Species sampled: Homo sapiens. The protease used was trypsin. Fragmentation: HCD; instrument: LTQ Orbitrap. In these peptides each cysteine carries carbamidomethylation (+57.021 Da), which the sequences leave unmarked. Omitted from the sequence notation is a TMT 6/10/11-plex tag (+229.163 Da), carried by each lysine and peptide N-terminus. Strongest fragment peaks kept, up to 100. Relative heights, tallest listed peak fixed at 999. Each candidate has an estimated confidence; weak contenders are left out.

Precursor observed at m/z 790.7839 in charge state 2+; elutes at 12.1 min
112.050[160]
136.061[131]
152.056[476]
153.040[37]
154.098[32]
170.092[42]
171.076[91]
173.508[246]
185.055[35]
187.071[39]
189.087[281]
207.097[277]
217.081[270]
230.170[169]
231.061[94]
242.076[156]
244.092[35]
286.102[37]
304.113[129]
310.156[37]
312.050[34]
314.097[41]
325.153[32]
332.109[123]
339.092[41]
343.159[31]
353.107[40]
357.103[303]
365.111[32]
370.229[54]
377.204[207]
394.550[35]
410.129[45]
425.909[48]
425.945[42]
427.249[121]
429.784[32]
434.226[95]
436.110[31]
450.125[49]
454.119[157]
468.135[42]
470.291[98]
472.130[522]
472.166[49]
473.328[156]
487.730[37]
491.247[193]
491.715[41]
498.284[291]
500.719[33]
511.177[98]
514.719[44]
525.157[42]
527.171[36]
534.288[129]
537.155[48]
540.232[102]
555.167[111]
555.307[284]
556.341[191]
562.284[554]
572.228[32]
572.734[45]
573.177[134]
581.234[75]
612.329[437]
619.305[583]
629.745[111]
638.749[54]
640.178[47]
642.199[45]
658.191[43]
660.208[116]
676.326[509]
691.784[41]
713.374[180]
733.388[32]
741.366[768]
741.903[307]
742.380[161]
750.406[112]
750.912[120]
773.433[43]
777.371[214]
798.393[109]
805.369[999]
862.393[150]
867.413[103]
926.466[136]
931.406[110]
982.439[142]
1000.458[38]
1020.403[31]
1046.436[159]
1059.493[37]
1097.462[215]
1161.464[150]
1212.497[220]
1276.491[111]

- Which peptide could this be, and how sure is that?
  {"M[Oxidation]GGAGGEGS[Phospho]DDDTS": 0.99}

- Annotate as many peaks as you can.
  {"y2": 207.097, "b1": 377.204, "b2": 434.226, "b3": 491.247, "b4": 562.284, "b5": 619.305, "b6": 676.326, "b7": 805.369, "b8": 862.393, "y2-H2O": 189.087, "y3-H2O": 304.113, "b2-CH4SO": 370.229, "b3-CH4SO": 427.249, "b4-CH4SO": 498.284, "b5-CH4SO": 555.307, "b6-CH4SO": 612.329, "b7-CH4SO": 741.366, "b8-CH4SO": 798.393, "b9-H3PO4": 931.406, "b10-H3PO4": 1046.436, "b11-H3PO4": 1161.464, "b12-H3PO4": 1276.491, "a4": 534.288, "a7": 777.371, "GGE internal": 244.092, "DDT-H2O internal": 314.097, "DDT internal": 332.109, "intact tag": 230.170}

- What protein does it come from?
  START domain-containing protein 10 (STARD10, Q9Y365), residues 276 to 289.

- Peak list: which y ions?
  y2.

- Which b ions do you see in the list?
  b1, b2, b3, b4, b5, b6, b7 and b8.